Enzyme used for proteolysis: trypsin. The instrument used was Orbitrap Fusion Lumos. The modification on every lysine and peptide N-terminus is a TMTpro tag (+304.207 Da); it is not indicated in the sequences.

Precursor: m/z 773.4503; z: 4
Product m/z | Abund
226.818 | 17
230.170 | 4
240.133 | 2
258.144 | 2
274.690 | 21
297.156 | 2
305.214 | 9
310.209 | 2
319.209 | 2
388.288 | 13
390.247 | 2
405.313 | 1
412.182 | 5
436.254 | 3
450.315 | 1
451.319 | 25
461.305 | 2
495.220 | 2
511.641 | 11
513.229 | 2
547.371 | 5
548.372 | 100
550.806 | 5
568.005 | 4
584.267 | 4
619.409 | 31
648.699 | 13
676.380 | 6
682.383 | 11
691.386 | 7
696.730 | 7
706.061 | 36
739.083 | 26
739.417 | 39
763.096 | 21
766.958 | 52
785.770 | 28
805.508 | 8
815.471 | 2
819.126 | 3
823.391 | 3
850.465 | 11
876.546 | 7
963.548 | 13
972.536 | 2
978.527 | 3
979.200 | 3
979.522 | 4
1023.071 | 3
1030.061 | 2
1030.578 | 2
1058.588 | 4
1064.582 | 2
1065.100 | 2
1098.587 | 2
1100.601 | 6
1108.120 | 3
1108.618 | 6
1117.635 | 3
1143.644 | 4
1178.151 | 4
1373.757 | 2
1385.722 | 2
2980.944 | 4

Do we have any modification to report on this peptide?
Modifications to report: none.

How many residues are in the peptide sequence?
It has 21 residues.

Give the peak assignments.
ion	m/z
y1 +K	451.319
y2 +P	548.372
y2++	274.690
y3 +A	619.409
y3++	310.209
y5 +SV	805.508
y6 +A	876.546
b1 +M	436.254
b5	850.465
b6 +L	963.548
b7 +H	1100.601
b7++	550.806
b8++ +K	766.958
b8+++	511.641
b12++	972.536
b12+++	648.699
b13++ +T	1023.071
b13+++	682.383
b14++ +A	1058.588
b14+++	706.061
b15++ +V	1108.120
b15+++	739.083
b16++ +A	1143.644
y11-NH3	1373.757
b17-H2O++	1178.151
VAS-H2O internal	240.133
VAS internal	258.144
PAQ internal	297.156
PAQD internal	412.182
PAQDT internal	513.229
PAQDTA internal	584.267
whole tag	305.214
b15+++ 13C	739.417
b15++ 13C	1108.618

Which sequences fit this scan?
MTLEALHKPAQDTAVASVAPK
Estimated probability: 99%
Next best: none

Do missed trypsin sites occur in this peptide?
No.